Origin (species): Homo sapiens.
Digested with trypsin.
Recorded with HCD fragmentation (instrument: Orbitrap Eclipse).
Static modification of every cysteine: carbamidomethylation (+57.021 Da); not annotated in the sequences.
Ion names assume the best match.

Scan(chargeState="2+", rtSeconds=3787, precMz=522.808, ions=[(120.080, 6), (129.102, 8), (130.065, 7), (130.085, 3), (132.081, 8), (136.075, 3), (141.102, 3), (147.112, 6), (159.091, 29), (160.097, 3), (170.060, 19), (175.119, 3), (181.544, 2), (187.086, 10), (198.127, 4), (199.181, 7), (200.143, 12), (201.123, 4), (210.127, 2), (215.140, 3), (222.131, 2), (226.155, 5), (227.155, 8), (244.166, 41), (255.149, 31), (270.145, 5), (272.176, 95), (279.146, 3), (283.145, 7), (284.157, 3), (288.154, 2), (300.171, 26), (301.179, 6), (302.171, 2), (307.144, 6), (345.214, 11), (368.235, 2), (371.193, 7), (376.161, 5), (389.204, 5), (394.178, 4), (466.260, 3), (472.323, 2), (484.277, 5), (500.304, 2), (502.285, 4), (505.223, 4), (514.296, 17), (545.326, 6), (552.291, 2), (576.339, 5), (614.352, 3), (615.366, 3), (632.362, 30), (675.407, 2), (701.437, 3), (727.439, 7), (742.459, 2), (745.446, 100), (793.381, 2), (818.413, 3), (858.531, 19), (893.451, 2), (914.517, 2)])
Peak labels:
| m/z | ion |
|---|---|
| 147.11 | y1 +K |
| 244.17 | y2 +P |
| 345.21 | y3 +T |
| 545.33 | y5 +SL |
| 632.36 | y6 +S |
| 745.45 | y7 +I |
| 858.53 | y8 +I |
| 300.17 | b2 +WI |
| 129.10 | y1-18 |
| 130.09 | y1-17 |
| 226.16 | y2-18 |
| 614.35 | y6-18 |
| 727.44 | y7-18 |
| 272.18 | a2 |
| 514.30 | parent-17^2 |
| 201.12 | int IS |
| 215.14 | int LT |
| 270.15 | int ISS-18 |
| 288.15 | int ISS |
| 302.17 | int SLT |
| 389.20 | int SSLT |
| 159.09 | imm W |
ID: WIISSLTPK
Match confidence: 0.99
Elemental formula: C50H81N11O13
Calculated mass: 1043.6015 Da
Explained intensity: 66%
Backbone bonds with an ion: 7 of 8
Protein: Coagulation factor V (F5, P12259)
Measured neutral mass: 1043.601 Da
Residues the ladder does not order: S5-L6